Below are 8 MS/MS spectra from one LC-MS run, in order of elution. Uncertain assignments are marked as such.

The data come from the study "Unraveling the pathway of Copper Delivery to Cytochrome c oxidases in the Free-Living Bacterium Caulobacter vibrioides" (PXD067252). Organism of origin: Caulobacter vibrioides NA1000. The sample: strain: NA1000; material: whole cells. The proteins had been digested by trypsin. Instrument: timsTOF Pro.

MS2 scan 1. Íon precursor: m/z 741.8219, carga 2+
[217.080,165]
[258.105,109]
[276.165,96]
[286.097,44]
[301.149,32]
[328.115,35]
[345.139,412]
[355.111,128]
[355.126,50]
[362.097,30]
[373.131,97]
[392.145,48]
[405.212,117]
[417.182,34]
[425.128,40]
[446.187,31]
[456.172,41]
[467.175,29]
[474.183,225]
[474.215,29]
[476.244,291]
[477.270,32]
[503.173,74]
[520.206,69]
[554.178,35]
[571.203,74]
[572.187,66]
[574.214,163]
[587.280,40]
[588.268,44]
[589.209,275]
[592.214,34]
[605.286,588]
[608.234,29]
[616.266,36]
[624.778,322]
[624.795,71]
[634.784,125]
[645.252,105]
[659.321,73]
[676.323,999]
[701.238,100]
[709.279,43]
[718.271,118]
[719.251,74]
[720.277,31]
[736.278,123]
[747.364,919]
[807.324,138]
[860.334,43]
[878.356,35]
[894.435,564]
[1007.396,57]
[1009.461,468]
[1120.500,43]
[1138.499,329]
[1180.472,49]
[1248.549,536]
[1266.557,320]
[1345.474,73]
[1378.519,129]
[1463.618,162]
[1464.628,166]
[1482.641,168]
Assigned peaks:
y2+	276.17
y3+	405.21
y4+	476.24
y5+	605.29
y6+	676.32
y7+	747.36
y8+	894.44
y9+	1009.46
y10+	1138.50
y11+	1266.56
b2+	217.08
b3+	345.14
b4+	474.18
b5+	589.21
b6+	736.28
b7+	807.32
b8+	878.36
b9+	1007.40
y5-H2O+	587.28
y5-NH3+	588.27
y10-H2O+	1120.50
y11-H2O+	1248.55
y11-H2O++	624.78
b3-NH3+	328.12
b4-H2O+	456.17
b5-H2O+	571.20
b5-NH3+	572.19
b6-H2O+	718.27
b6-NH3+	719.25
b8-H2O+	860.33
a4+	446.19
parent+	1482.64
internal-EDF	392.15
internal-QEDF	520.21
Best candidate: SEQEDFAAEAETR (prob. 99%)

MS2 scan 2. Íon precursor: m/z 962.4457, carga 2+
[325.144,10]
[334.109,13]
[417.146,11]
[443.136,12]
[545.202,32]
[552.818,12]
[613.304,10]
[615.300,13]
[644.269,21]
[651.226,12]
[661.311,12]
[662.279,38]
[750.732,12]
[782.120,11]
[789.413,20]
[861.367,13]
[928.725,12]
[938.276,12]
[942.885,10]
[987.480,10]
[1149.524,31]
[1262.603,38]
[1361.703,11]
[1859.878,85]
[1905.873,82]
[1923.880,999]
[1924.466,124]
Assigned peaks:
y6+	789.41
y9+	1149.52
y10+	1262.60
b6+	662.28
b4-H2O+	417.15
b5-H2O+	545.20
b6-H2O+	644.27
parent+	1923.88
Best candidate: EM(ox)SAQVLDNMDIEKER (prob. 60%); alternatively other (prob. 40%)

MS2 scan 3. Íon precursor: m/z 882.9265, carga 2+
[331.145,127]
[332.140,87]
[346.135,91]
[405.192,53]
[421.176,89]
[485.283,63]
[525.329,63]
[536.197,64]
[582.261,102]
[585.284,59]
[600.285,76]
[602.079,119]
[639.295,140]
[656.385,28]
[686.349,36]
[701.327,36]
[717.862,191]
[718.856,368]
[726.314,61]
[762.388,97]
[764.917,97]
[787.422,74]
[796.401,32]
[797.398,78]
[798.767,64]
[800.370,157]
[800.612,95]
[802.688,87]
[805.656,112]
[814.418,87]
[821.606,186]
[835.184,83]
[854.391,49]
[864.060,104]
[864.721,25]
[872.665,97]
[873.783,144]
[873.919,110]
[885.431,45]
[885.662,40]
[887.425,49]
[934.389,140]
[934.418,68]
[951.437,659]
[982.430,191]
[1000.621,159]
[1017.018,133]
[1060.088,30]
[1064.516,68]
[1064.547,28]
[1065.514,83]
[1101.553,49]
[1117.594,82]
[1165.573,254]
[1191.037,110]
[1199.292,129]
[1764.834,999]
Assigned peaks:
y5+	639.30
y6+	726.31
y7+	854.39
y8+	951.44
y9+	1064.52
y10+	1165.57
y13++	717.86
b3+	331.15
b6+	600.29
b7+	701.33
b8+	814.42
y8-NH3+	934.42
b6-H2O+	582.26
b8-H2O+	796.40
parent-H2O++	873.92
y9+ 13C	1065.51
Best candidate: GWSPATTLPQSPGYM(ox)R (prob. 90%)

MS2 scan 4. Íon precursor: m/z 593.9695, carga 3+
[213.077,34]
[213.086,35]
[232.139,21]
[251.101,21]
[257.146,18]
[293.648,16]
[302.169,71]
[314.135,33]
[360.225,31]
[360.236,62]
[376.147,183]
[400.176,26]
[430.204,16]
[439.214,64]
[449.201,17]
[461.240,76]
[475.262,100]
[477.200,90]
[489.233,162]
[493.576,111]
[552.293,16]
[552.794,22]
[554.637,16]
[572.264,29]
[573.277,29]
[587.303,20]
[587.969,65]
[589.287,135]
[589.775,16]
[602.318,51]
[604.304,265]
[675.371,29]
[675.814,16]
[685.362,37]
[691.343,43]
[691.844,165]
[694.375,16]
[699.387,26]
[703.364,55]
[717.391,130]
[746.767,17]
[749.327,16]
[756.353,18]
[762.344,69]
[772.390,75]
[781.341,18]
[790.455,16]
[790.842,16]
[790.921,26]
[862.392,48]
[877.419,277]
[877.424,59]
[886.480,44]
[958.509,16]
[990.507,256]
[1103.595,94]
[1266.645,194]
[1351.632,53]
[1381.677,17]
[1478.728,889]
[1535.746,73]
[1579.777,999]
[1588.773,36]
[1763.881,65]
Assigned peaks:
y3+	360.24
y4+	475.26
y5+	604.30
y6+	717.39
y7+	877.42
y7++	439.21
y8+	990.51
y9+	1103.60
y9++	552.29
y10+	1266.65
y11+	1381.68
y11++	691.34
y12+	1478.73
y13+	1579.78
b3+	302.17
y5-H2O++	293.65
y7-H2O++	430.20
b7-H2O+	772.39
parent-H2O+++	587.97
internal-PD	213.09
internal-TPD	314.14
internal-PDY	376.15
internal-TPDY	477.20
internal-PDYL	489.23
internal-PDYLI	602.32
internal-PDYLIC(cam)	762.34
y9++ 13C	552.79
Best candidate: SITPDYLIC(cam)LEDGRK (prob. 99%)

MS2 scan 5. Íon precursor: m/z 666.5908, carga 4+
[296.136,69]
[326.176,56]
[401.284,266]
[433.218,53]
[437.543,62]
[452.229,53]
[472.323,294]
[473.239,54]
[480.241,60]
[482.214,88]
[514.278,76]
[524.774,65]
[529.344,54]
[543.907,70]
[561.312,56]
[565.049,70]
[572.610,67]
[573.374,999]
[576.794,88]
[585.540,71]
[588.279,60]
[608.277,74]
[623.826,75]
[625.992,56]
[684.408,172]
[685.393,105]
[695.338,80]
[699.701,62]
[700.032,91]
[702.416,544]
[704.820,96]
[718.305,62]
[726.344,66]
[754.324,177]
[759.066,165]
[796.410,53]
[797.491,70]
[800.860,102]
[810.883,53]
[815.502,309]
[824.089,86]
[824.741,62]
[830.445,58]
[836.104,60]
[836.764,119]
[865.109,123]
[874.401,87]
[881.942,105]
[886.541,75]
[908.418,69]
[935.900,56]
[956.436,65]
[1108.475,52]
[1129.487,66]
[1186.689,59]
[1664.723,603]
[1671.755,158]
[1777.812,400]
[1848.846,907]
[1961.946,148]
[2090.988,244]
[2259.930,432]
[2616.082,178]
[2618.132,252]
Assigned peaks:
y3+	401.28
y4+	472.32
y5+	573.37
y6+	702.42
y7+	815.50
y8+	886.54
y21+++	759.07
b16+	1664.72
b17+	1777.81
b18+	1848.85
b19+	1961.95
b20+	2090.99
y6-H2O+	684.41
y6-NH3+	685.39
y7-H2O+	797.49
Best candidate: ASTESSNHSQQIHADALALETAILR (prob. 90%)

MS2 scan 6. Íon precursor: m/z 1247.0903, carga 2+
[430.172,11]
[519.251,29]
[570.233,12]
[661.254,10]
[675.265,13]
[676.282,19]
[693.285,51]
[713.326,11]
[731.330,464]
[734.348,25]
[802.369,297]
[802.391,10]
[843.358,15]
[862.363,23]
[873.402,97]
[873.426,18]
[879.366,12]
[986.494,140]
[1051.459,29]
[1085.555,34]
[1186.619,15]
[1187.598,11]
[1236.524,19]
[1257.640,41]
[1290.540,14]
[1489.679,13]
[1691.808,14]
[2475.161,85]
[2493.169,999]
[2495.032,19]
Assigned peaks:
y5+	519.25
y7+	731.33
y8+	802.37
y9+	873.40
y10+	986.49
y11+	1085.56
y12+	1186.62
y13+	1257.64
b8+	693.29
b9+	879.37
b11+	1051.46
b13+	1236.52
b18+	1691.81
y7-H2O+	713.33
b14-NH3+	1290.54
b16-H2O+	1489.68
parent+	2493.17
Best candidate: AASSASSMWTANAATVLAAPDTADGR (prob. 90%)

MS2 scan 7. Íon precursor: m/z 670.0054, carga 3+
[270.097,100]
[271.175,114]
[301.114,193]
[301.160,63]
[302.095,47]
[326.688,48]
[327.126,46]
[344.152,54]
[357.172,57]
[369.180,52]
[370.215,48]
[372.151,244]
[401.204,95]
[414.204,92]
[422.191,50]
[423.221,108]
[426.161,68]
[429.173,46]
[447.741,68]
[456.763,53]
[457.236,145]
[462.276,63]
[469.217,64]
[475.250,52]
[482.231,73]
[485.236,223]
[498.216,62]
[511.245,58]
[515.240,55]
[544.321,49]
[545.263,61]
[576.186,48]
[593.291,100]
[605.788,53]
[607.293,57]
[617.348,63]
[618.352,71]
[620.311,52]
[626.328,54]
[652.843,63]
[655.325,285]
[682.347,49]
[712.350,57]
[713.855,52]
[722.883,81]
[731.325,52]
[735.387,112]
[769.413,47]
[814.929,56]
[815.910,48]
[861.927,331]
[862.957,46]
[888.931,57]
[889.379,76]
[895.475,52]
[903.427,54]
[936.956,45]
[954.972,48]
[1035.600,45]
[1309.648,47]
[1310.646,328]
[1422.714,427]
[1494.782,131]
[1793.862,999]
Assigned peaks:
y3+	423.22
y7++	447.74
y12+	1309.65
y12++	655.33
y13+	1422.71
y16++	861.93
y17+	1793.86
b4+	401.20
b5+	515.24
y17-NH3++	888.93
b5-NH3+	498.22
b7-NH3+	682.35
internal-ADN	301.11
internal-ADNA	372.15
Best candidate: TLADNAIAAASDLRDSFEK (prob. 90%)

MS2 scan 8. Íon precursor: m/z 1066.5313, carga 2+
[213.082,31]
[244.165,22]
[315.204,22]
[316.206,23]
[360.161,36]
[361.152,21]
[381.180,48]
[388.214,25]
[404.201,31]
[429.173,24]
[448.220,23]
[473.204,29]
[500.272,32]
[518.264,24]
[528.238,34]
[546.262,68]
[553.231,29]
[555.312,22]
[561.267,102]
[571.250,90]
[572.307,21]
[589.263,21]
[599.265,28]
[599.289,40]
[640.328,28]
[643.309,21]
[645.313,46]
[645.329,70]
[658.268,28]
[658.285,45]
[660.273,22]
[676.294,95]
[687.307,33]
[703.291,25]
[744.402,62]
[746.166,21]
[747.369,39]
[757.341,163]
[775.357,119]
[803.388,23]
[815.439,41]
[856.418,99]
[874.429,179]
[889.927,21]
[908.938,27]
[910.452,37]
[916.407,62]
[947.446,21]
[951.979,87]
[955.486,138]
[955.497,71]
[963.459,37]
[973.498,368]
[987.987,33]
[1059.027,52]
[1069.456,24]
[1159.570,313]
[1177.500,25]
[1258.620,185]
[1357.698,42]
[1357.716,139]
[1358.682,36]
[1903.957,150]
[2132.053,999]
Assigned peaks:
y2+	244.17
y3+	315.20
y6+	572.31
y11+	1159.57
y12+	1258.62
y13+	1357.70
y18++	951.98
b6+	589.26
b7+	676.29
b8+	775.36
b9+	874.43
b10+	973.50
b6-H2O+	571.25
b7-H2O+	658.29
b8-H2O+	757.34
b9-H2O+	856.42
b10-H2O+	955.49
a6+	561.27
a8+	747.37
parent+	2132.05
internal-PDFSVV	645.33
Best candidate: ASAPDFSVVVPVFDEGEAAPK (prob. 99%)